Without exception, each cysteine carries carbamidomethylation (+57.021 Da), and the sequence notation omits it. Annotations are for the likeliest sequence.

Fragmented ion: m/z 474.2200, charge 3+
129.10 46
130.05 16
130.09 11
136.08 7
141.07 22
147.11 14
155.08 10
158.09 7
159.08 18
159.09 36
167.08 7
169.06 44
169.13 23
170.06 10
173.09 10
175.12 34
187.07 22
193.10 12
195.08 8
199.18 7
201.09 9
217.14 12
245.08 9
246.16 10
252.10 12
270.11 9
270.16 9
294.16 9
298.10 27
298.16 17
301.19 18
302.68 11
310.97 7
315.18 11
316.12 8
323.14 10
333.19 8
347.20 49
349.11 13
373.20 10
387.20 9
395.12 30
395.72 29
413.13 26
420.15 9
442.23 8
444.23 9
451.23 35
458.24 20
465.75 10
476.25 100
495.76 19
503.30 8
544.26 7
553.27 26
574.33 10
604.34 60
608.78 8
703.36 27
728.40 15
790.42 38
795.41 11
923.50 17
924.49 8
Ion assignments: 175.12 [y1 +R], 246.16 [y2 +A], 347.20 [y3 +T], 476.25 [y4 +E], 604.34 [y5 +K], 302.68 [y5++], 790.42 [y6 +W], 395.72 [y6++], 495.76 [y8++ +AE], 553.27 [y9++ +D], 187.07 [b2 +EG], 316.12 [b3 +E], 158.09 [y1-NH3], 458.24 [y4-H2O], 294.16 [y5-NH3++], 387.20 [y6-NH3++], 451.23 [y7-H2O++], 544.26 [y9-H2O++], 608.78 [y10-H2O++], 169.06 [b2-H2O], 298.10 [b3-H2O], 413.13 [b4-H2O], 159.08 [a2], 155.08 [int TA-H2O], 173.09 [int TA], 201.09 [int AE], 245.08 [int ED], 315.18 [int WK], 444.23 [int EWK], 159.09 [immonium W]
Candidate peptides:
- EGEDAEWKETAR (good)
Elemental formula: C59H89N17O24 | Theoretical neutral mass: 1419.6266 Da | Precursor error: +8.1 ppm | Intensity explained: 61% | Taxon: Homo sapiens | Measured neutral mass: 1419.638 Da

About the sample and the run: The sample was sourced from Homo sapiens. The peptides result from digestion with trypsin. Peptide fragmentation: HCD.